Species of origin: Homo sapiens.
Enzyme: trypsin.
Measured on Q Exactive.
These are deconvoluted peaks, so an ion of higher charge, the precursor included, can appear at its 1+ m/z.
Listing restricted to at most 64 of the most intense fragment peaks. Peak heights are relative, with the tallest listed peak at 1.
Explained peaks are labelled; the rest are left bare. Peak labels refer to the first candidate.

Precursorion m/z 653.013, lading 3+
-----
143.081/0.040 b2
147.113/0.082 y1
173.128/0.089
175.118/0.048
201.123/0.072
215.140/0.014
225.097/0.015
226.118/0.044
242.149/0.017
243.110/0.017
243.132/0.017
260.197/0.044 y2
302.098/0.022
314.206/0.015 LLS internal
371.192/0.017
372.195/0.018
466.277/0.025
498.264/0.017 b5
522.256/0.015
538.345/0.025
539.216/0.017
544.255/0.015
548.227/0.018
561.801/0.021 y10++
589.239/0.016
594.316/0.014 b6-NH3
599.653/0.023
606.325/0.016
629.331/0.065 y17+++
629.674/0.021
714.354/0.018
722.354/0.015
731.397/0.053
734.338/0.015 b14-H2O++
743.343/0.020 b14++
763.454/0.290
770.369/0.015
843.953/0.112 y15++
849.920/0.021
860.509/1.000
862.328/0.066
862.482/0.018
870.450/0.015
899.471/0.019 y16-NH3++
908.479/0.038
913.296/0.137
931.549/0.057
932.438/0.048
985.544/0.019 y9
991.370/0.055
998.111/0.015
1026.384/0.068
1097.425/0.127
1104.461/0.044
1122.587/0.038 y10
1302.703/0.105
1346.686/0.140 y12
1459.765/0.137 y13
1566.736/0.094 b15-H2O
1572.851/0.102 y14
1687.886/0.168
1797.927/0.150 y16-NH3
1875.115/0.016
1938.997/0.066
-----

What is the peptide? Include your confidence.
{"AAQNLLSHHDSHSSVILK": 0.99}